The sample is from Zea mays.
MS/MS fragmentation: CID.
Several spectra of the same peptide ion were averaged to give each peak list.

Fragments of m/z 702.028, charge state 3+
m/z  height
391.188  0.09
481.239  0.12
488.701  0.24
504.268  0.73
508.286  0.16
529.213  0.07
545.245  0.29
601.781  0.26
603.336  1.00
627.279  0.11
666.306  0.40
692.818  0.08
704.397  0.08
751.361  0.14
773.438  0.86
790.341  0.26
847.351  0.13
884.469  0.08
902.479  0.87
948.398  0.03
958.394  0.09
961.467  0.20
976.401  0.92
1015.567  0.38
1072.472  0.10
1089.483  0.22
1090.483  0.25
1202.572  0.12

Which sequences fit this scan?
{"QHFDVYGEILEAVVITDR": "98%"}

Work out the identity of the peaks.
mz,ion
391.188,y3 +TDR
504.268,y4 +I
603.336,y5 +V
773.438,y7 +AV
902.479,y8 +E
1015.567,y9 +L
508.286,y9++
627.279,b5
790.341,b6 +Y
847.351,b7 +G
976.401,b8 +E
488.701,b8++
1089.483,b9 +I
545.245,b9++
1202.572,b10 +L
601.781,b10++
666.306,b11++ +E
751.361,b13++ +AV
884.469,y8-H2O
958.394,b8-H2O
692.818,b12-H2O++
948.398,a8
1090.483,b9 13C

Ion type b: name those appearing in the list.
b5, b6, b7, b8, b9, b10, b11 and b13.

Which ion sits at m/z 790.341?
m/z 790.341 = b6; the first 6 residues (QHFDVY), charge 1+.

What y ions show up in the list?
y3, y4, y5, y7, y8 and y9.